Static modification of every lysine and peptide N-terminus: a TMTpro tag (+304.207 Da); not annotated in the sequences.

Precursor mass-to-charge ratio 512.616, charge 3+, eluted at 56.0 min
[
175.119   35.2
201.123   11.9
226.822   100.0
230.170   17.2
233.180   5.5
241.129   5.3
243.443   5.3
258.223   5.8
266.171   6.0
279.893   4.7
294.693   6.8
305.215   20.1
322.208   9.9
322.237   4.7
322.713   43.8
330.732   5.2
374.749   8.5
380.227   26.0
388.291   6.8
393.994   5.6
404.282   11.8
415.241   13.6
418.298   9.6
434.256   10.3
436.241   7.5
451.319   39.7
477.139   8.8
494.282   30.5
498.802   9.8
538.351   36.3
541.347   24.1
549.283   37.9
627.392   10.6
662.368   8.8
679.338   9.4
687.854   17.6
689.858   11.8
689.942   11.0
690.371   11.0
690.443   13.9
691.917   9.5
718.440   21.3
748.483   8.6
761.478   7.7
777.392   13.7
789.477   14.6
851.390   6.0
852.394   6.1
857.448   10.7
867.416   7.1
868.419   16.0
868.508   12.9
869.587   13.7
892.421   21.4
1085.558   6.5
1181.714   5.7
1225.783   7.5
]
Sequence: EDIDDLVTRR
Posterior probability: 99%
Mods: only the fixed ones
Calculated monoisotopic mass: 1534.8276 Da
Matched intensity: 34%
Backbone bonds with an ion: 7 of 9
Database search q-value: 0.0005
Source protein: Putative pirin-related protein (Bd0309, Q6MQZ2)
Observed mass: 1534.826 Da
Identified fragments:
mz,ion
175.119,y1+
266.171,y4++
322.713,y5++
380.227,y6++
494.282,y8++
434.256,b1+
549.283,b2+
662.368,b3+
777.392,b4+
892.421,b5+
415.241,y3-NH3+
627.392,y5-NH3+
857.448,y7-NH3+
1085.558,y9-NH3+
305.215,intact tag

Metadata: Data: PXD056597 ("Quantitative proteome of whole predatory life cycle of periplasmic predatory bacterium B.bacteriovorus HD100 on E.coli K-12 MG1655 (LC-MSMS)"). Sample organism: Bdellovibrio bacteriovorus HD100. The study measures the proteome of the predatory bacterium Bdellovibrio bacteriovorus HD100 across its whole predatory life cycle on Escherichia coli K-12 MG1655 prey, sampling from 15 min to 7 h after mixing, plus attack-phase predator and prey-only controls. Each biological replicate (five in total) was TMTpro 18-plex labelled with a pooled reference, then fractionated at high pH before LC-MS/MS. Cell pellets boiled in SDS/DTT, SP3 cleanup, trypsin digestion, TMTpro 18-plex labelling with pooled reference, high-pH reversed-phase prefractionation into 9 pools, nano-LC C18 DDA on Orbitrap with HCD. Experimental condition: strain: HD100 and K-12 MG1655; material: cell pellet; genotype: wild type; medium: Ca/HEPES buffer. Enzymatic digestion was performed using trypsin. Spectra from Orbitrap Fusion Lumos.